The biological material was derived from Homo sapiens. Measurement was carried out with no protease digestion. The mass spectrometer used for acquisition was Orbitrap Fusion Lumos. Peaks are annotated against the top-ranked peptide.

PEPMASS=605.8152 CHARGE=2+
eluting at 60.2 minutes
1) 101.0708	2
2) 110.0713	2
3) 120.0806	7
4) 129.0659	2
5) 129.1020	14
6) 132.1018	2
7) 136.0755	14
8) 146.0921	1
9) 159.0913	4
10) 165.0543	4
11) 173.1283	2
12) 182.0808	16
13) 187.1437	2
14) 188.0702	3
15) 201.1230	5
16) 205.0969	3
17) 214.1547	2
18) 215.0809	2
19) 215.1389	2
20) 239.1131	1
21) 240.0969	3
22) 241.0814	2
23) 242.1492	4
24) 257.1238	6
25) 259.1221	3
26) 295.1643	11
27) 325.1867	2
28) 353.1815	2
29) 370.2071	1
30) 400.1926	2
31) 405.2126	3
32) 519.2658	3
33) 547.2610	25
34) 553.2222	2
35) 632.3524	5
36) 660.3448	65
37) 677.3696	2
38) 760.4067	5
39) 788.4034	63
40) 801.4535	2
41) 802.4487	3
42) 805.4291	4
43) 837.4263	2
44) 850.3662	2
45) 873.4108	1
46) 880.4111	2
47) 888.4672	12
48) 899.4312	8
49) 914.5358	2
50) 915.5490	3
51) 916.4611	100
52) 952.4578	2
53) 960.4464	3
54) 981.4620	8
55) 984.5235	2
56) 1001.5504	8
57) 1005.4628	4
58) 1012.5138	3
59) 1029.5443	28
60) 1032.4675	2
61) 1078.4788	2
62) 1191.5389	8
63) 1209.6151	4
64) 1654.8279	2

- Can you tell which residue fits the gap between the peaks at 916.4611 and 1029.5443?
  It works out to 113.0832, which fits leucine or isoleucine (L/I) (residue mass 113.0841).

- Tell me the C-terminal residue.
  That is tyrosine (Y).

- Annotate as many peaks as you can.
  y1: 182.08
y2: 295.16
b3: 400.19
b4: 547.26
b5: 660.34
b6: 788.40
b7: 916.46
b8: 1029.54
y3-H2O: 405.21
b7-NH3: 899.43
b8-NH3: 1012.51
a4: 519.27
a5: 632.35
a6: 760.41
a7: 888.47
a8: 1001.55
internal LQ-CO: 214.15
internal LQ: 242.15
internal QQ: 257.12
internal LQQ: 370.21
Imm-Q: 101.07
Imm-F: 120.08
Imm-Y: 136.08

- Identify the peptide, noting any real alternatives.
    RENFLQQLY (confidence 0.99)

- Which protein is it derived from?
  AT-rich interactive domain-containing protein 4B (ARID4B, Q4LE39), residues 309 to 317.